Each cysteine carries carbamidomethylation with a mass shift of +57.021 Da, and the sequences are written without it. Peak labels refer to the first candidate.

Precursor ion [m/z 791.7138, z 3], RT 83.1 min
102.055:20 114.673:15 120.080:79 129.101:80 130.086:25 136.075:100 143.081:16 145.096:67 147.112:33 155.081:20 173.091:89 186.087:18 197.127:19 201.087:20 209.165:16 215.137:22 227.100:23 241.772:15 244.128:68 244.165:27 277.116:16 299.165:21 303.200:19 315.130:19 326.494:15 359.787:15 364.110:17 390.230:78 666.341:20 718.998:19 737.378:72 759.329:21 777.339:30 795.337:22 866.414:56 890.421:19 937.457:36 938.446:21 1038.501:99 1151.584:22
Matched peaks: y1 147.112, y3 303.200, y4 390.230, y6 666.341, y7 737.378, y8 866.414, y9 937.457, y10 1038.501, y11 1151.584, b2 173.091, b3 244.128, y1-18 129.101, y1-17 130.086, b2-18 155.081, b8-18 777.339, b9-18 890.421, a2 145.096, internal AA 143.081, internal GQ 186.087, internal TL-18 197.127, internal AE 201.087, internal TL 215.137, internal FE 277.116, internal GQE 315.130, immonium E 102.055, immonium F 120.080, immonium Y 136.075
Interpretation: TAAASEYTLGQEITAEAFESGVK
Assignment confidence: high, 99%
Other candidates: none
PTMs: none; Formula: C103H161N25O39; Calculated monoisotopic mass: 2372.1384 Da; Share of listed intensity explained: 82%; Bonds covered: 11 of 22; Taxon: Streptomyces coelicolor; Residues the ladder does not order: T1-A2, A4-E12, F18-E19, G21-V22

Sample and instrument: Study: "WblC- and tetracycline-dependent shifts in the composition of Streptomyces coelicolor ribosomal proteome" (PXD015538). The material is from Streptomyces coelicolor A3(2). Recorded for this sample: strain: A3(2); material: 70S ribosome fraction; genotype: wild type; treatment: untreated. Protein cleavage by trypsin. Instrument: Q Exactive, HCD.